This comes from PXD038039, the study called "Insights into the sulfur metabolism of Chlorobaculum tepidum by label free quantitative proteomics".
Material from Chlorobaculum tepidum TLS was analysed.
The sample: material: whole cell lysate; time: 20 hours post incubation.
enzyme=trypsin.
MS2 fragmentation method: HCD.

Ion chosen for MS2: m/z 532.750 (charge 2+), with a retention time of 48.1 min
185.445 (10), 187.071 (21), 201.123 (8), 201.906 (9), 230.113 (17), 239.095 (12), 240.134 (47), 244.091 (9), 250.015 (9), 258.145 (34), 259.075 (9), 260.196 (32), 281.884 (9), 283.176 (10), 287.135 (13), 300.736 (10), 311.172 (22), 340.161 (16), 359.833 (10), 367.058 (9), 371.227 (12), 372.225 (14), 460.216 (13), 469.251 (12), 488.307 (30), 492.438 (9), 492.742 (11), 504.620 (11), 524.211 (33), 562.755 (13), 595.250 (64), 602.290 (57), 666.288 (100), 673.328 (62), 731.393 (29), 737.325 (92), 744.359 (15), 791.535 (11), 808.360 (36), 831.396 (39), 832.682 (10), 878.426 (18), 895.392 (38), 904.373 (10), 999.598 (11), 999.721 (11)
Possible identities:
* GEM(+15.99)NEVELK (0.90)
Mods: oxidation on M3
Calculated mass: 1063.4856 Da
Share of listed intensity explained: 13%
Cleavages seen: 4 of 8
From protein: GTP 3',8-cyclase (moaA, P59038)
Protein's organism: Chlorobaculum tepidum
Observed mass: 1063.485 Da
Order not fixed by the main ion series: G1-E2, N4-E5, V6-E7, L8-K9
Fragment assignments:
187.071: b2
260.196: y2
371.227: y3-H2O
488.307: y4
731.393: y6
878.426: y7
Likely also present: GLSAAAASM(+15.99)DR (2+, m/z 533.25): b3 258.145, y4 524.211, y5 595.250, y6 666.288, y7 737.325, y8 808.360, y9 895.392